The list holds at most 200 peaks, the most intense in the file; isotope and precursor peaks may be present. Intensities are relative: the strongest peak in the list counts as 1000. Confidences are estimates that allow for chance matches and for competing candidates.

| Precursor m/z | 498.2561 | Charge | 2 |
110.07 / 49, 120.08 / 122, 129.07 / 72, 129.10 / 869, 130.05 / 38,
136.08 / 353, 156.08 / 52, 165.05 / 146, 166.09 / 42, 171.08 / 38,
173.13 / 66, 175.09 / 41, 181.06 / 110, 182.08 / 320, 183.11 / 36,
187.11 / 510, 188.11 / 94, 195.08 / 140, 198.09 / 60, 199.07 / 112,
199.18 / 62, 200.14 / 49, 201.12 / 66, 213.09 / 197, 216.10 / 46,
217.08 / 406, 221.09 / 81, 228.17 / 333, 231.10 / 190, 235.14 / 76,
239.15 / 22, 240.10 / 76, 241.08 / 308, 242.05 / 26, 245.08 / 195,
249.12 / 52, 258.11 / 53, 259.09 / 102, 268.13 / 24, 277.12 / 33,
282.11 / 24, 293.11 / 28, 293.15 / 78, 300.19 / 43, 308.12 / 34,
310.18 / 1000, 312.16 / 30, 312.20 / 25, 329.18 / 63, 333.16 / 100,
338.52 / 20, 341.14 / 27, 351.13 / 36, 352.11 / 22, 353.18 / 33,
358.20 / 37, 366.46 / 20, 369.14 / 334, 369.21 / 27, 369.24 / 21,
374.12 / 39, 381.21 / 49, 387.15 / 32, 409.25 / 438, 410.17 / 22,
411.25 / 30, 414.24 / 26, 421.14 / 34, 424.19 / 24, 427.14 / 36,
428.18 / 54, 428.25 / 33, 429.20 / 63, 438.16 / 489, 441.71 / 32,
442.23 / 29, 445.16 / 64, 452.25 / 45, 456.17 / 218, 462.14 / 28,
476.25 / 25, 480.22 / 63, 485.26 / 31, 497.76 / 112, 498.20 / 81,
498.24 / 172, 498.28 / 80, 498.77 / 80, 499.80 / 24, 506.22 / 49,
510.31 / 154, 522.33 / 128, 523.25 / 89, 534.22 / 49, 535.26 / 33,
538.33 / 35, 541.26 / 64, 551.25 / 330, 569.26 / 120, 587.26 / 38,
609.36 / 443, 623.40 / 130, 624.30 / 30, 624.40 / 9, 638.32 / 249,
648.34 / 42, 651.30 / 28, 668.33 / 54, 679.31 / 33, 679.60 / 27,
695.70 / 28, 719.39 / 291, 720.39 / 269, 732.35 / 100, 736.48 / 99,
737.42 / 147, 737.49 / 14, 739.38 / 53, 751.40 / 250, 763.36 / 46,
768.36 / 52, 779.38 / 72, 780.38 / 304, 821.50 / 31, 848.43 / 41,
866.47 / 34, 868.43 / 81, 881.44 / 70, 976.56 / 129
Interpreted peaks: 182.08 (y1 +Y); 310.18 (y2 +K); 409.25 (y3 +V); 522.33 (y4 +I); 609.36 (y5 +S); 737.42 (y6 +Q); 369.21 (y6^2); 866.47 (y7 +E); 259.09 (b2 +EE); 387.15 (b3 +Q); 587.26 (b5 +SI); 293.15 (y2-17); 241.08 (b2-18); 369.14 (b3-18); 456.17 (b4-18); 569.26 (b5-18); 668.33 (b6-18); 231.10 (a2); 300.19 (SIV internal); 329.18 (QSI internal); 428.25 (QSIV internal); 136.08 (imm(Y))
Leading candidate: EEQSIVKY 99%
Monoisotopic mass: 994.4971 Da
Mass error: +0.5 ppm
Explained intensity: 31%
Bonds covered: 7 of 7
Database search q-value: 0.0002

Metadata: Species of origin: Homo sapiens. Experimental condition: material: primary tumor tissue (large intestine); clinical group: colorectal adenocarcinoma; extract: HLA class I peptides (W6/32 immunoprecipitation). The peptides were not produced by a protease digestion step. Note that the instrument was Orbitrap Ascend.